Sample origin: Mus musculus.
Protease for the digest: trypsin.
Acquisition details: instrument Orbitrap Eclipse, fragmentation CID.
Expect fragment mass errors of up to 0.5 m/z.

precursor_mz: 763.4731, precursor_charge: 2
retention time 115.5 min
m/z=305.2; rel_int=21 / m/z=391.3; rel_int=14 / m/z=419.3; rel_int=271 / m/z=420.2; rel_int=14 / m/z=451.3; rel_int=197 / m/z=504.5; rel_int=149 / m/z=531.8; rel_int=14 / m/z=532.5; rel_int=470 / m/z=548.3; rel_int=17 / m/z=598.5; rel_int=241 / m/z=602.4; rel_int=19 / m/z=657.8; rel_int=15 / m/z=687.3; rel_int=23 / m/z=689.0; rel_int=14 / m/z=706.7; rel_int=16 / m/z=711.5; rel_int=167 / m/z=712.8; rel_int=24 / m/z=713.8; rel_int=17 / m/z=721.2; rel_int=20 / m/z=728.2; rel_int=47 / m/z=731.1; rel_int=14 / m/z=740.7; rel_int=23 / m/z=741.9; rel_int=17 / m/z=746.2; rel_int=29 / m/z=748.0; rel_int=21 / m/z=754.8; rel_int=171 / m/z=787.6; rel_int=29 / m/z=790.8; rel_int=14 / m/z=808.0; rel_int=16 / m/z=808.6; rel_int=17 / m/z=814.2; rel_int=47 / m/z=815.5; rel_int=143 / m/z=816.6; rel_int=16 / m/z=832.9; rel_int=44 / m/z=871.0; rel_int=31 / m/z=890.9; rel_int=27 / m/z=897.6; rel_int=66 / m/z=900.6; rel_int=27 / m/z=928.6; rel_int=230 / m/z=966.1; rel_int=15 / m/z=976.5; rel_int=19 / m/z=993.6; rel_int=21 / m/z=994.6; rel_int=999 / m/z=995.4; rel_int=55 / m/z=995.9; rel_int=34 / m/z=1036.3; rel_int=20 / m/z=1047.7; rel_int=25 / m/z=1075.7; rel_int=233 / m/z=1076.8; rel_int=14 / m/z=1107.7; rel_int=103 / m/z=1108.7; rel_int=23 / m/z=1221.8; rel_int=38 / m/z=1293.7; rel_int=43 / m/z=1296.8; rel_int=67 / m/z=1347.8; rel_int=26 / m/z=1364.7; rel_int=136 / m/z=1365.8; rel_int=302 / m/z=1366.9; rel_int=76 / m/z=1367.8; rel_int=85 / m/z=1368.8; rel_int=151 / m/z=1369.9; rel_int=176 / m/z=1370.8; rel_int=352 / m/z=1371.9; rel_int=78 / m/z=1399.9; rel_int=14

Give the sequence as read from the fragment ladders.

Precursor m/z 763.4731 at 2+ works out to 1524.932 Da neutral mass.

The y-ion series, read from the C-terminus, with a start of 19.018 (water plus a proton):
y1 451.3: +432.3 = K(+304.21)
y2 598.5: +147.2 = F
y3 711.5: +113.0 = L/I
y4 897.6: +186.1 = W
y5 994.6: +97.0 = P
y6 1107.7: +113.1 = L/I
From the last y ion to the whole peptide (MH+): 418.2 = N with the terminal +304.21

b series, read from the N-terminus, beginning at a proton (1.007):
b1 419.3: +418.3 = N with the terminal +304.21
b2 532.5: +113.2 = L/I
b4 815.5: +283.0 = a gap consistent with P + W
b5 928.6: +113.1 = L/I
b6 1075.7: +147.1 = F
Taking water and the last b ion from MH+ leaves 432.2 = K(+304.21)

(tmtpro)-NLPWLFK(tmtpro) is the matched peptide, and its calculated mass is 1524.931 Da. Caveat: nothing in these steps tells L from I.

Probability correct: 99%
Ion assignments: 451.3: y1, 598.5: y2, 711.5: y3, 897.6: y4, 994.6: y5, 1107.7: y6, 419.3: b1, 532.5: b2, 815.5: b4, 928.6: b5, 1075.7: b6, 504.5: a2, 787.6: a4, 900.6: a5, 1047.7: a6, 754.8: precursor-H2O^2+, 420.2: b1 iso1, 816.6: b4 iso1, 1076.8: b6 iso1, 1108.7: y6 iso1